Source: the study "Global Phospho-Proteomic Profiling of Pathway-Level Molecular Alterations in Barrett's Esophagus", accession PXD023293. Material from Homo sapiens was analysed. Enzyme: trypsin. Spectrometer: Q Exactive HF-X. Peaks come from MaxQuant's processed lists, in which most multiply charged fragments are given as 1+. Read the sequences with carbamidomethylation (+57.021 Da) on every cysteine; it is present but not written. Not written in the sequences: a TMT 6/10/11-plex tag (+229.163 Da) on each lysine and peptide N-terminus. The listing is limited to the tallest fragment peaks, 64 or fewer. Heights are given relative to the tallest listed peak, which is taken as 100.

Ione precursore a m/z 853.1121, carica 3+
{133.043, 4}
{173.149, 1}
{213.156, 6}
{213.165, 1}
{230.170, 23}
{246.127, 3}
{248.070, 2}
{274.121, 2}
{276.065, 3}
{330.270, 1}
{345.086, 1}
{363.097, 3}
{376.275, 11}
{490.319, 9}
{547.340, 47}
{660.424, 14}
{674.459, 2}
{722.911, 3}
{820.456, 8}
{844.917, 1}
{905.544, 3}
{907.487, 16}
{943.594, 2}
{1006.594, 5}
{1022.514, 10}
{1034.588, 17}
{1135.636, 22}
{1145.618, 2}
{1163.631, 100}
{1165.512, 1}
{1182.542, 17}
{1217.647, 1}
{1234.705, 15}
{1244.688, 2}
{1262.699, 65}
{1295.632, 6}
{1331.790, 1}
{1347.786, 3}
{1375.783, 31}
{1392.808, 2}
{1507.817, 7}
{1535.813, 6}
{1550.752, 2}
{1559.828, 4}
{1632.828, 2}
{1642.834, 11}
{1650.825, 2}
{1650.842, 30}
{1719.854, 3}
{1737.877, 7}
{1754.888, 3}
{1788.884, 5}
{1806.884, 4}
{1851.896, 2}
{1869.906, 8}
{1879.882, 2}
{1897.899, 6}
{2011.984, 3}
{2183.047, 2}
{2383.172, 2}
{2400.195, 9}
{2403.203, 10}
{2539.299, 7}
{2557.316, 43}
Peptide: SKSGSEEVLCDSCIGNK
Certainty: 0.99
Modifications: only the fixed ones
Chemical formula: C97[13C]12H184N25[15N]3O37S2
Theoretical neutral mass: 2556.3132 Da
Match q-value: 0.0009
From protein: Tripartite motif-containing protein 29 (TRIM29, Q14134)
Taxon: Homo sapiens
Neutral mass: 2556.314 Da
Fragment ions: imm C(cam) = 133.043, intact tag = 230.170, LC-28 internal = 246.127, SC internal = 248.070, LC internal = 274.121, CD internal = 276.065, CDS-18 internal = 345.086, CDS internal = 363.097, y1 = 376.275, y2 = 490.319, y3 = 547.340, y4 = 660.424, b2 = 674.459, y5 = 820.456, b5 = 905.544, y6 = 907.487, a6 = 1006.594, y7 = 1022.514, b6 = 1034.588, a7 = 1135.636, b7-18 = 1145.618, b7 = 1163.631, y8-17 = 1165.512, y8 = 1182.542, a8 = 1234.705, b8-18 = 1244.688, b8 = 1262.699, y9 = 1295.632, a9 = 1347.786, b9 = 1375.783, a10 = 1507.817, b10 = 1535.813, b11-18 = 1632.828, b11 = 1650.842, b12-18 = 1719.854, b12 = 1737.877, a13 = 1869.906, b13-18 = 1879.882, b13 = 1897.899, p = 2557.316